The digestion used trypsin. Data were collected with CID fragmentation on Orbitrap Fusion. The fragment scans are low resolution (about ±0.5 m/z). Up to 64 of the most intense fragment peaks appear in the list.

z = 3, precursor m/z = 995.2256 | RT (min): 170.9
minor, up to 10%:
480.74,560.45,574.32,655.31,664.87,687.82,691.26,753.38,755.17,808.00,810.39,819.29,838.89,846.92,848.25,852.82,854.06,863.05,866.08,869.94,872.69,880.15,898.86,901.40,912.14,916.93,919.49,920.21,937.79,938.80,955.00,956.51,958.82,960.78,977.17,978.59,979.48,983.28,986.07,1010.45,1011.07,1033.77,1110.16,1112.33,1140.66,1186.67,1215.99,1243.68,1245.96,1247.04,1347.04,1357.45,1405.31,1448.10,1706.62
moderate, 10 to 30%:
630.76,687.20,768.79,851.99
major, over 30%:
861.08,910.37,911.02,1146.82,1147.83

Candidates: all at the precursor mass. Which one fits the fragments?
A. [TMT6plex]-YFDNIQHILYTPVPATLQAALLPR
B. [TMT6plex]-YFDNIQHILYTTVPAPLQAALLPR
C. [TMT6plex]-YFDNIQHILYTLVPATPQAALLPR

B. b and y ions matched to peaks: 13 for A, 16 for B and 13 for C.

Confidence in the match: 99%
Fragment matches:
768.79  y7
1146.82  y11
1245.96  y12
1347.04  y13
1448.10  y14
919.49  y17^2
630.76  b8^2
960.78  y9-H2O
910.37  y17-H2O^2
861.08  b12-H2O^2
1247.04  y12 13C